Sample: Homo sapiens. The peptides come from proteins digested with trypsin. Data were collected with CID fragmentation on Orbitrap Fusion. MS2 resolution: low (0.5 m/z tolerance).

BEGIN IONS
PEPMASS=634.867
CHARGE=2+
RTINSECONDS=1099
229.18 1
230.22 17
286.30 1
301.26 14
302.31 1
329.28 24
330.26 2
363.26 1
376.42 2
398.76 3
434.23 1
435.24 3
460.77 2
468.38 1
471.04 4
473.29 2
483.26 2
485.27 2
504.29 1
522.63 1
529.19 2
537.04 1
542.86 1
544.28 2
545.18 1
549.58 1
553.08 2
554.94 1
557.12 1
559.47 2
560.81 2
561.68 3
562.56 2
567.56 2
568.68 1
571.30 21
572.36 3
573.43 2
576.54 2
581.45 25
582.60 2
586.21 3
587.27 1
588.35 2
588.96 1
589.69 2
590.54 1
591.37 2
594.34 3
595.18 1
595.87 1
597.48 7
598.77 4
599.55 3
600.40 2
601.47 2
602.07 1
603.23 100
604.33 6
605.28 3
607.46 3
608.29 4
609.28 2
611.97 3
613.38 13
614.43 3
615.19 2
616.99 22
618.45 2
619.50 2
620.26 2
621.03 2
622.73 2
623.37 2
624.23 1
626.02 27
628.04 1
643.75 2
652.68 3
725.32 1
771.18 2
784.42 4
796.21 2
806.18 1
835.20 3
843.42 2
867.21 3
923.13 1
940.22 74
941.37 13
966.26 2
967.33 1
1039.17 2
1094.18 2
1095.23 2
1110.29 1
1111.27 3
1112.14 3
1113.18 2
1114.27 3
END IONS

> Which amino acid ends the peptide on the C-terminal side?
R, that is, arginine.

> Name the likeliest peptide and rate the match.
(tmt)-VPGNQAAVQR (confidence 0.99)

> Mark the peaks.
940.22 (y9) | 626.02 (prec-18^2) | 329.28 (b1) | 301.26 (a1) | 941.37 (y9 iso1) | 867.21 (b7) | 796.21 (b6)